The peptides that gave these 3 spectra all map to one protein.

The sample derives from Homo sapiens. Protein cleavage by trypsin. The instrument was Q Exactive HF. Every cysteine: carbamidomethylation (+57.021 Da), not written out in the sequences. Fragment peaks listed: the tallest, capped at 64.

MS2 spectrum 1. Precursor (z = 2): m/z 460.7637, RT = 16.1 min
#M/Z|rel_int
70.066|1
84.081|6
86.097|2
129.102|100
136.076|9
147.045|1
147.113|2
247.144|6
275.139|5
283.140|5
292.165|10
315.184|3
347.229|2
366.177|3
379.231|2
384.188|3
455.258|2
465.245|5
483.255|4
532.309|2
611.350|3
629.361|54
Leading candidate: YKPGQTVK, probability 99%
Explained peaks:
y(1): 147.11
y(3): 347.23
y(5): 532.31
y(6): 629.36
y(6)^2: 315.18
y(7)^2: 379.23
b(2): 292.17
y(1)-18: 129.10
y(6)-18: 611.35
b(2)-17: 275.14
int PGQ: 283.14
int PGQT: 384.19
int PGQTV: 483.26
imm(P): 70.07
imm(K-17): 84.08
imm(Y): 136.08

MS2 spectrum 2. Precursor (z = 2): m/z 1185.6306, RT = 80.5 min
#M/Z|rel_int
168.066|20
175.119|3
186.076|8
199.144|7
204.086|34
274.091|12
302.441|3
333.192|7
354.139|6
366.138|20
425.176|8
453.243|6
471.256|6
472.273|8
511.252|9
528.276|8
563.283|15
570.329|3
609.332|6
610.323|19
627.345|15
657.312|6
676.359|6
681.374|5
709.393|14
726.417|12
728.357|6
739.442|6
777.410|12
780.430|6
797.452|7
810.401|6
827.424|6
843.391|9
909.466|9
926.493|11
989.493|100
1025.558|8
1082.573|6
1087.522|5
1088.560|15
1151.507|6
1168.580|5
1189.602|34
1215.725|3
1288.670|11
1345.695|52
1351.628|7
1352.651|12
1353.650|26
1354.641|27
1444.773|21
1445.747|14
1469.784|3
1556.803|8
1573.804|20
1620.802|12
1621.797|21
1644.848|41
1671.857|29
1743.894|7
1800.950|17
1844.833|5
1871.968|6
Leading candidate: VVVNSAGVAEVGVTVPDTITEWK, probability 99%
Explained peaks:
y(2): 333.19
y(4): 563.28
y(5): 676.36
y(6): 777.41
y(8): 989.49
y(9): 1088.56
y(10): 1189.60
y(11): 1288.67
y(12): 1345.70
y(13): 1444.77
y(14): 1573.80
y(15): 1644.85
y(16): 1743.89
y(17): 1800.95
y(18): 1871.97
b(2): 199.14
b(6): 570.33
b(7): 627.35
b(8): 726.42
b(9): 797.45
b(10): 926.49
b(11): 1025.56
b(12): 1082.57
y(14)-17: 1556.80
b(7)-18: 609.33
b(7)-17: 610.32
b(8)-17: 709.39
b(9)-17: 780.43
b(10)-17: 909.47
int PDTITE: 657.31

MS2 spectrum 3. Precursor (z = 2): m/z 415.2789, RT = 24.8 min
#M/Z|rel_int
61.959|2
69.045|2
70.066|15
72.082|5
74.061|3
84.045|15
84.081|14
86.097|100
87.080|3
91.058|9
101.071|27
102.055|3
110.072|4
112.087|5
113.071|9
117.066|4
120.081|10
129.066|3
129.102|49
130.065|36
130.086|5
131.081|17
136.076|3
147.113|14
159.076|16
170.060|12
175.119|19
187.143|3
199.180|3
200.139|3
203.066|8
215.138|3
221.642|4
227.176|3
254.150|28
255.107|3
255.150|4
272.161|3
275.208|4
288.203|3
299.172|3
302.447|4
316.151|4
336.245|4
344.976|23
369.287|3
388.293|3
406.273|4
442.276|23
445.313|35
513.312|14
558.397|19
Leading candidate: GTLLGLKK, probability 99%
Explained peaks:
y(1): 147.11
y(2): 275.21
y(3): 388.29
y(4): 445.31
y(5): 558.40
y(6)^2: 336.25
b(2): 159.08
b(3): 272.16
y(1)-18: 129.10
y(1)-17: 130.09
b(3)-18: 254.15
a(2): 131.08
p-18^2: 406.27
int TL-28: 187.14
int LL-28: 199.18
int TL: 215.14
int LL: 227.18
imm(T): 74.06
imm(K-17): 84.08
imm(L/I): 86.10

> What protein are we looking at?
Alpha-2-macroglobulin (A2M, P01023).

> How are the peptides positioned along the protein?
YKPGQTVK (138-145), GTLLGLKK (485-492), VVVNSAGVAEVGVTVPDTITEWK (744-766).

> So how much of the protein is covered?
covered=39; length=1474 residues; coverage=3%